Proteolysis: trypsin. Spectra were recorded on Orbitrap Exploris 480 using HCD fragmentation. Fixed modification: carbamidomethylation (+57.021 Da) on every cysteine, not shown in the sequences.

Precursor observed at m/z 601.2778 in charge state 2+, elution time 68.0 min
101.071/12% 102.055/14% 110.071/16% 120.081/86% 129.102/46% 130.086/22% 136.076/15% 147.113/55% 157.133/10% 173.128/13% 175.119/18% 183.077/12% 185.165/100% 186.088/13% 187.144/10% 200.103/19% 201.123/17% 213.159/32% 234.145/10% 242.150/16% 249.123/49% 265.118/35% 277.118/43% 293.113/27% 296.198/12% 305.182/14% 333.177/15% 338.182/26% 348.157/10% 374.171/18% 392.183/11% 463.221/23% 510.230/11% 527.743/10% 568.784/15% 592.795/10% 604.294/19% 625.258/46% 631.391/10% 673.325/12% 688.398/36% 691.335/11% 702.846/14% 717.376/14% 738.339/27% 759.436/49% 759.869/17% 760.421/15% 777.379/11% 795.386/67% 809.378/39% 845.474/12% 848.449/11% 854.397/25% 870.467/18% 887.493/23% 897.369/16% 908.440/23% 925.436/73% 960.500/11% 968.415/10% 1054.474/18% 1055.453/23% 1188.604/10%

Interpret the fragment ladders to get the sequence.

Converting the precursor at m/z 601.2778 (2+) to neutral mass gives 1200.541 Da.

y series read C-terminus first; origin at water plus a proton (19.018):
y1 147.113: +128.095 = K
y2 234.145: +87.032 = S
y3 305.182: +71.037 = A
y ion 691.335: +386.153 = unidentified residues
y ion 854.397: +163.062 = Y
y ion 925.436: +71.039 = A
y ion 1054.474: +129.038 = E
From the last y ion to the intact peptide (MH+): 147.07 = F

We read the b series from the N-terminus, starting from a proton (1.007):
b2 277.118: +276.111 = maybe E + F; order not shown
b3 348.157: +71.039 = A
b ion 897.369: +549.212 = unidentified residues
b ion 968.415: +71.046 = A
b ion 1055.453: +87.038 = S
Last b ion to whole peptide (MH+, less water): 128.08 = K

Together the steps give FEAY[386.153 Da]ASK, with each open stretch written as its mass.

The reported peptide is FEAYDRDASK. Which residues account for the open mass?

386.153 = DRD (calculated 386.155)
Whole peptide: calculated 1200.541 Da, measured 1200.541.

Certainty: 99%
What each peak is: 120.081 immonium F, 925.436 y8, 147.113 y1, 249.123 a2, 129.102 y1-H2O, 277.118 b2, 854.397 y7, 1055.453 b9, 463.221 y8^2, 130.086 y1-NH3, 1054.474 y9, 897.369 b7, 136.076 immonium Y, 102.055 immonium E, 305.182 y3, 673.325 y6-H2O, 691.335 y6, 348.157 b3, 234.145 y2, 527.743 y9^2, 968.415 b8